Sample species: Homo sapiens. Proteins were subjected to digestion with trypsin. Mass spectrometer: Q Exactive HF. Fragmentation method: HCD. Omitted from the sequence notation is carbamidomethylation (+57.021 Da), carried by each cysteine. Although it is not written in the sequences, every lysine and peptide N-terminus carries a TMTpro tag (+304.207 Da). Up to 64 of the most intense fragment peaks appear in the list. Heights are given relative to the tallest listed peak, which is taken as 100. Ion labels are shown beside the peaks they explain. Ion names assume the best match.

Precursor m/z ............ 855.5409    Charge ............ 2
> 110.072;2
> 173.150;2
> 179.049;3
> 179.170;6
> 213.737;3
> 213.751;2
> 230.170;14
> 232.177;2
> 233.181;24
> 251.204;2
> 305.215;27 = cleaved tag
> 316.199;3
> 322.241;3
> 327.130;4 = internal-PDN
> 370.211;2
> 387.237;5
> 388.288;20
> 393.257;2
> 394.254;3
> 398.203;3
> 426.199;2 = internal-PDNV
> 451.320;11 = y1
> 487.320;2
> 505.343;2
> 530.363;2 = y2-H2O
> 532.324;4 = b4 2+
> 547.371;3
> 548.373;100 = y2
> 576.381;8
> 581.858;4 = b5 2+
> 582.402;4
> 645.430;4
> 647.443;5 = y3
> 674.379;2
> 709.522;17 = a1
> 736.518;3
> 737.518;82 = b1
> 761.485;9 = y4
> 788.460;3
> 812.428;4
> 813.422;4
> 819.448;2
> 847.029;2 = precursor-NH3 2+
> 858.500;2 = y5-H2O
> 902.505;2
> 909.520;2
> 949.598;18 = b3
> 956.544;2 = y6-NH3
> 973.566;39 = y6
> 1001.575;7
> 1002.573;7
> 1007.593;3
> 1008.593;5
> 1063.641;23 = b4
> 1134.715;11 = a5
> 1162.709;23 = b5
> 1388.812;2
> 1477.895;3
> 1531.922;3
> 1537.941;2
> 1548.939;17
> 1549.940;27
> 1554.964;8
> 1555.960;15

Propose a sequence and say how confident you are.
KPDNVPK
Confidence in the match: 0.95
Runners-up: none in contention

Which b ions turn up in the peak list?
b1, b3, b4 and b5.